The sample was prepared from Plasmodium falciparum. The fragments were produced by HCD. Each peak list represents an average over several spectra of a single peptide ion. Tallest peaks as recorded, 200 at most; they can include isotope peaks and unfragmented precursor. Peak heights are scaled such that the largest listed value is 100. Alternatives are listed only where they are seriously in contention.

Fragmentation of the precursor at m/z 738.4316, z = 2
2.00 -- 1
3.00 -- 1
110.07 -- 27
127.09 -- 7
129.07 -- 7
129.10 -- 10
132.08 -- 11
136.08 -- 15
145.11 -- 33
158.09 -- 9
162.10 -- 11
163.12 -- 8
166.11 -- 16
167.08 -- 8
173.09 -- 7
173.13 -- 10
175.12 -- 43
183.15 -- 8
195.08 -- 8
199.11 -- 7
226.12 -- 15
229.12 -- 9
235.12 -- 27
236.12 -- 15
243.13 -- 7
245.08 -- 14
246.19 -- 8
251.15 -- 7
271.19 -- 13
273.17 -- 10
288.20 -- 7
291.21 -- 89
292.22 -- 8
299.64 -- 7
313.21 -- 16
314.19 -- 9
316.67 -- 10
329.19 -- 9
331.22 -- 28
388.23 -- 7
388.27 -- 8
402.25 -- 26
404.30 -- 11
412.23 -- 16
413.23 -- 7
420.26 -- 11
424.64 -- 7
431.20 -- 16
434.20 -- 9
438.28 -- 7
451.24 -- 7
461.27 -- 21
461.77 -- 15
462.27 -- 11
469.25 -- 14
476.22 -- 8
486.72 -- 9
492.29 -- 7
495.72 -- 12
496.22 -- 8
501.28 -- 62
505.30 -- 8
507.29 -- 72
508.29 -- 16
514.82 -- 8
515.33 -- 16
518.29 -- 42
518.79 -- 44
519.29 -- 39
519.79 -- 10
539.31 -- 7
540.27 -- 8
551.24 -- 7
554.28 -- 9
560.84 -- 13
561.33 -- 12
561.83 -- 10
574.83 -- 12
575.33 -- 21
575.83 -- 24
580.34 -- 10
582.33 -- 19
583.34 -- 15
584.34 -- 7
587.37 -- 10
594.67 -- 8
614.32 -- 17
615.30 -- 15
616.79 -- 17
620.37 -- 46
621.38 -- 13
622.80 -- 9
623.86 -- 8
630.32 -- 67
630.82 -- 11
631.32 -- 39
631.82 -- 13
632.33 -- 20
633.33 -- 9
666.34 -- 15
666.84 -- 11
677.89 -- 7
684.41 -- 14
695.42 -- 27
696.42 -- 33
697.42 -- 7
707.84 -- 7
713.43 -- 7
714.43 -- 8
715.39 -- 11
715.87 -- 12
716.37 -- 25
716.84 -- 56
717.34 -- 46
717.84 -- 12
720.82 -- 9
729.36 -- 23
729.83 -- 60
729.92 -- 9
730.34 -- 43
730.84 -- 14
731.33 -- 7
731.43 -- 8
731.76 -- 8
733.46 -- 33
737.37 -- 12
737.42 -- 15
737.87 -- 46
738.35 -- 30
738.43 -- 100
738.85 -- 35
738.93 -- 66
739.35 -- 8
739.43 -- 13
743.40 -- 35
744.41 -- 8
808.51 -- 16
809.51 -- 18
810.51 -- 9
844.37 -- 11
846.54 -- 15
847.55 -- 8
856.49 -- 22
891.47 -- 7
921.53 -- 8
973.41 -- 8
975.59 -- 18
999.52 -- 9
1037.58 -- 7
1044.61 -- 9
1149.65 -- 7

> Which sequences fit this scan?
[iTRAQ4plex]-QIDEIIISEK[iTRAQ4plex], probability 99%

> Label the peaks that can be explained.
mz,ion
145.11,intact tag
273.17,b1
291.21,y1
292.22,y1 M+1
402.25,y2-H2O
420.26,y2
501.28,b3
507.29,y3
508.29,y3 M+1
620.37,y4
621.38,y4 M+1
630.32,b4
631.32,b4 M+1
632.33,b4 M+2
633.33,b4 M+3
729.92,precursor-NH3^2
733.46,y5
738.43,precursor^2
738.93,precursor^2 M+1
739.43,precursor^2 M+2
743.40,b5
744.41,b5 M+1
846.54,y6
847.55,y6 M+1
856.49,b6
975.59,y7

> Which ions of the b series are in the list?
b1, b3, b4, b5 and b6.

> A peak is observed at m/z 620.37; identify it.
At m/z 620.37 the ion is y4, which denotes the last 4 residues (ISEK), charge 1+.